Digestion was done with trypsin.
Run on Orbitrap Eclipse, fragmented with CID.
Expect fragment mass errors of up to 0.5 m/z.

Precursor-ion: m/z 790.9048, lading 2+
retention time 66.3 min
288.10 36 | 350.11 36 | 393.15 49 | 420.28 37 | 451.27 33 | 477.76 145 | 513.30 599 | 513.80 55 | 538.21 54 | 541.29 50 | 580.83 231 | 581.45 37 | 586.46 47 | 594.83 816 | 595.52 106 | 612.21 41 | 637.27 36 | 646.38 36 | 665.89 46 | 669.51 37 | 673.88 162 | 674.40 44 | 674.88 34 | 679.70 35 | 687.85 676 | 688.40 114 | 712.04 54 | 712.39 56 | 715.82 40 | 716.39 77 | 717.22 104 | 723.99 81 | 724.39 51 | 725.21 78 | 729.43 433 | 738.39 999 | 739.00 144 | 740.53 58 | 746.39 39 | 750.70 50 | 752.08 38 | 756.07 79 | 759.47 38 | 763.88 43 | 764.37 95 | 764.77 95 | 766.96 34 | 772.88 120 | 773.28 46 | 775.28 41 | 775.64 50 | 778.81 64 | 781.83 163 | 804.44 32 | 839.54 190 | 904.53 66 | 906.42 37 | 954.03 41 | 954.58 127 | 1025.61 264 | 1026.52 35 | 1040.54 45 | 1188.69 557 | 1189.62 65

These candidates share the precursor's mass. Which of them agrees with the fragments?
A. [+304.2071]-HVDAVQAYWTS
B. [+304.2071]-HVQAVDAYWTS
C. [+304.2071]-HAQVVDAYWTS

Candidate B: [+304.2071]-HVQAVDAYWTS. Matched b and y ions stand at 11 for A, 15 for B and 12 for C.

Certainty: secure, 99%
Peaks accounted for: 738.39 -> b10²⁺; 594.83 -> b8²⁺; 687.85 -> b9²⁺; 513.30 -> a2; 1188.69 -> b8; 1025.61 -> b7; 839.54 -> b5; 781.83 -> precursor-H2O²⁺; 477.76 -> b6²⁺; 954.58 -> b6; 1189.62 -> b8 isotope; 740.53 -> b4; 712.39 -> a4; 538.21 -> y4-H2O; 724.39 -> y6-H2O; 541.29 -> b2; 393.15 -> y3; 1040.54 -> y9; 669.51 -> b3; 1026.52 -> b7 isotope